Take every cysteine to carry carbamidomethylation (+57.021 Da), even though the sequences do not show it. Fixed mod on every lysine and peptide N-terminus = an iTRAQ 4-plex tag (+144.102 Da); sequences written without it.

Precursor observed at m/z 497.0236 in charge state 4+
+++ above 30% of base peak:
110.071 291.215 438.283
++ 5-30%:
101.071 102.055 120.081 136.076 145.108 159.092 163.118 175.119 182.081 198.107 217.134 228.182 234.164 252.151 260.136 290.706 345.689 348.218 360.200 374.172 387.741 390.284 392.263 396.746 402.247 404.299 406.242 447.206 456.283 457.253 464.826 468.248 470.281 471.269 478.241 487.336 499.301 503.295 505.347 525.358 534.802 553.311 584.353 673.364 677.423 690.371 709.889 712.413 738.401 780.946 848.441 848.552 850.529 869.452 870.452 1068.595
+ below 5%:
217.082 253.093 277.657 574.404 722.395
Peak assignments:
y1 +K: 291.215
y2 +F: 438.283
y3 +D: 553.311
y4 +H: 690.371
y4 2+: 345.689
b5 2+: 348.218
b6 2+ +P: 396.746
b7 2+ +F: 470.281
b8 +E: 1068.595
b8 2+: 534.802
b5-H2O: 677.423
b6-H2O 2+: 387.741
int. PFE: 374.172
Q immonium: 101.071
E immonium: 102.055
H immonium: 110.071
F immonium: 120.081
intact tag: 145.108
Suggested sequence: RPPLSPFEVQHDFK
Confidence: 99%
Other possibilities: none found
Modified residues: only the fixed ones
Molecular formula: C87[13C]6H141N23[15N]2O23
Theoretical neutral mass: 1984.0774 Da
Cleavages seen: 8 of 13
Protein: WD repeat-containing protein 64 (Wdr64, Q9D565)
Observed mass: 1984.065 Da
Order taken from the database: R1-S5, V9-Q10

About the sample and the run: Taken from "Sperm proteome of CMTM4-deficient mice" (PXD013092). The sample is from Mus musculus. Sample conditions: material: sperm; itraq mix: Cmtm4 knockout and wild type. Proteolysis was carried out with trypsin. Acquisition was done on Q Exactive.